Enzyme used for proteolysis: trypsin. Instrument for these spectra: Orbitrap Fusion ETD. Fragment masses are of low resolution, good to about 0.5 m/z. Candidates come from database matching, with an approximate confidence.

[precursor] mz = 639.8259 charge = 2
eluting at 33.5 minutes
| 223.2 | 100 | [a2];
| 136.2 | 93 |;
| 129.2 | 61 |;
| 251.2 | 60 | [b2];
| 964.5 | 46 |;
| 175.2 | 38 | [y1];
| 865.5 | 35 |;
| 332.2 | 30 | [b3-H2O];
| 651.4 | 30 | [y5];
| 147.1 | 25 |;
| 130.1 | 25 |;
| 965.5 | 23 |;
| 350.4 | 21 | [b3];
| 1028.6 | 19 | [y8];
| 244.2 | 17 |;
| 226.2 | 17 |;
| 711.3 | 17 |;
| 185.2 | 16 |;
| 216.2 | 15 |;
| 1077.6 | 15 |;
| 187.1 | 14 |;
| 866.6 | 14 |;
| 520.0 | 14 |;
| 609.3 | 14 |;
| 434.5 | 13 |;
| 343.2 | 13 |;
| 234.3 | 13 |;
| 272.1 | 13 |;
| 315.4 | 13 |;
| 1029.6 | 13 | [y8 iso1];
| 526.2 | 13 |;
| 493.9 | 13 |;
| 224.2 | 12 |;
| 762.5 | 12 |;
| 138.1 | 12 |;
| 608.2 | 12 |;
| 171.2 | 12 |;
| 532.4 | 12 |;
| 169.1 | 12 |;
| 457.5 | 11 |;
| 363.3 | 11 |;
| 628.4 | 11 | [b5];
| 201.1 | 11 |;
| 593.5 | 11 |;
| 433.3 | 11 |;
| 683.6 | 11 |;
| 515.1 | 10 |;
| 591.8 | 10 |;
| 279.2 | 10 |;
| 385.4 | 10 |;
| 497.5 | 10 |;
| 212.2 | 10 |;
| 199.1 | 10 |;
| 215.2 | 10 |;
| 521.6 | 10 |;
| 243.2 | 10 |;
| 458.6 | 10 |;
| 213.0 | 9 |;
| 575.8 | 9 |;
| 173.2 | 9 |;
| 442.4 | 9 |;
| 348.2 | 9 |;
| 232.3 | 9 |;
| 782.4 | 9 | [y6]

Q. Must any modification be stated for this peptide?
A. Yep: oxidation on M4.

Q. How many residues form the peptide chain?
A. 10 residues in total.

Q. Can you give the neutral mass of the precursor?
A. That works out to 1277.637 Da: (m/z − 1.00728) × 2.

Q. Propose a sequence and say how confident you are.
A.
1) HLVM[Oxidation]MPHIER | 95%

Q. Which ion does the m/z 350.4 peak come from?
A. The identity of the m/z 350.4 peak is b3: the first 3 residues (HLV), charge 1+.

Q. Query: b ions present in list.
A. b2, b3 and b5.